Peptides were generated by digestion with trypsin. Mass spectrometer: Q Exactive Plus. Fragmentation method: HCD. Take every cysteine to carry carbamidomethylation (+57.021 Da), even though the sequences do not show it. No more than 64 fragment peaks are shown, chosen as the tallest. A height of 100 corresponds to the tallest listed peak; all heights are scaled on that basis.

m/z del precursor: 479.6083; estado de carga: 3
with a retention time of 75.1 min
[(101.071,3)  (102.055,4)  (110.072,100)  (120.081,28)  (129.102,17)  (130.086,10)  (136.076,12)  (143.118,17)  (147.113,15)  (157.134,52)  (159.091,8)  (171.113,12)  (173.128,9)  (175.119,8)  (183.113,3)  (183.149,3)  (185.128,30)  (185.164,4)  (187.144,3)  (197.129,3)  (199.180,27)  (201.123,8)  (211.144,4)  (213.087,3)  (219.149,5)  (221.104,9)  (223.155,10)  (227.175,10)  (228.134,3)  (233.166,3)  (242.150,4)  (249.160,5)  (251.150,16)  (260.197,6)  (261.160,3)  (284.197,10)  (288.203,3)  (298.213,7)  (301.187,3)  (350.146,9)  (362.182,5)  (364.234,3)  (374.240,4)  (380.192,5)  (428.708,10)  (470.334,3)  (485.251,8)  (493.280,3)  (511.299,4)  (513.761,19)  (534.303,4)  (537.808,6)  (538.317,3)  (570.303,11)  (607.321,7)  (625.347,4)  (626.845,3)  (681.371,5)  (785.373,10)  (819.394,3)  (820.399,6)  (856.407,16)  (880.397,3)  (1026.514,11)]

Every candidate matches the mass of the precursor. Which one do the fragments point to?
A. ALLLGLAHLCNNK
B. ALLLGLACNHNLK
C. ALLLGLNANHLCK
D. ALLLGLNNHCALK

Best fit: B
The number of matched b and y ions is 12 for A, 15 for B, 10 for C and 11 for D.

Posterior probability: 99%
Labelled peaks:
  110.07 imm H
  129.10 y1-H2O
  130.09 y1-NH3
  143.12 int(LG-CO)
  147.11 y1
  157.13 a2
  171.11 int(LG)
  185.13 b2
  199.18 int(LL-CO)
  227.18 int(LL)
  228.13 int(NL)
  242.15 int(GLA)
  260.20 y2
  284.20 int(LLG)
  298.21 b3
  374.24 y3
  428.71 y7(2+)
  485.25 y8(2+)
  511.30 y4
  513.76 y9(2+)
  570.30 y10(2+)
  625.35 y5
  626.85 y11(2+)
  785.37 y6
  856.41 y7
  1026.51 y9